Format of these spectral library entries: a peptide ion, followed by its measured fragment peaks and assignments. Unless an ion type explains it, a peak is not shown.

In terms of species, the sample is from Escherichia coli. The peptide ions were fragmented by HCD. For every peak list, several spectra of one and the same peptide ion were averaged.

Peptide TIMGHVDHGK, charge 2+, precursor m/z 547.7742
1. [84.082] 326 = immonium K-NH3
2. [86.097] 737 = immonium L/I
3. [88.040] 206 = immonium D
4. [104.053] 287 = immonium M
5. [110.072] 280 = immonium H
6. [129.103] 603 = y1-H2O
7. [130.086] 120 = y1-NH3
8. [147.113] 273 = y1
9. [187.145] 1000 = a2
10. [204.134] 95 = y2
11. [215.139] 301 = b2
12. [341.195] 152 = y3
13. [346.675] 84 = y6++
14. [440.711] 108 = y8++
15. [540.255] 115 = b5
16. [555.291] 88 = y5
17. [749.373] 124 = y7
18. [880.407] 310 = y8
Reliability: high